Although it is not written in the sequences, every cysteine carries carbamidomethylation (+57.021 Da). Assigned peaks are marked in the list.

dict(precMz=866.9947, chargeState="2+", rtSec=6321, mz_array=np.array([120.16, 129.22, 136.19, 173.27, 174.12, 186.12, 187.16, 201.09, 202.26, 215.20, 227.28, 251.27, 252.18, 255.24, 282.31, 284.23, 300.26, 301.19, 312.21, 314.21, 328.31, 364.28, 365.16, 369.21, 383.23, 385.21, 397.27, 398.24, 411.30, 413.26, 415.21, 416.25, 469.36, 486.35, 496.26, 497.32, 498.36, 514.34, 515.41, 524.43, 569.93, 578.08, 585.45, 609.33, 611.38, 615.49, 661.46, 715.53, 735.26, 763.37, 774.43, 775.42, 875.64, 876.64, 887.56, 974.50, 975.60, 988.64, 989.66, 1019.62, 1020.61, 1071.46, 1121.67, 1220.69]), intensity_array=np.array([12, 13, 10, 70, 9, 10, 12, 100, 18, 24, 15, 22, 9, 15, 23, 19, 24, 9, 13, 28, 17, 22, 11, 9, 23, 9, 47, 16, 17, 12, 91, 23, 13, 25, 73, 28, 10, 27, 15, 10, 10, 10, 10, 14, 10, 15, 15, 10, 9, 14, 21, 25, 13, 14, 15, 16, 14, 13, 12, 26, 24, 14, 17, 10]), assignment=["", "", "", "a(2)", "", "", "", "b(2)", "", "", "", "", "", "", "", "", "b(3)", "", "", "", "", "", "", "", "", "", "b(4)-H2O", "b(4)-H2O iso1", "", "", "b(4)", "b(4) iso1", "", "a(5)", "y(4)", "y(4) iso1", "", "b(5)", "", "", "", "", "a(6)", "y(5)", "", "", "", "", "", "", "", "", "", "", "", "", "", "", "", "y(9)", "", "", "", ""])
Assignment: SLVDVVTPDVVIHLIN - highly likely
Modifications: none
Calculated monoisotopic mass: 1731.9771 Da
Error: -1.3 ppm
Backbone bonds with an ion: 7 of 15
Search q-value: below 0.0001
From protein: Uncharacterized protein (SPN3US_0233, G5DEX6)
Location: 144-159
Precursor neutral mass: 1731.975 Da
Residues whose order the peaks leave open: S1-L2, V6-T7, P8-V11, H13-N16

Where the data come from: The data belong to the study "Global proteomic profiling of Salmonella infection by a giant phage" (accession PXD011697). The biological material was derived from Salmonella phage SPN3US. Sample conditions: material: cells; medium: M9CA medium with glucose. Protein cleavage by trypsin. Instrument = Orbitrap Fusion Lumos. The fragment scans are low resolution (about ±0.5 m/z).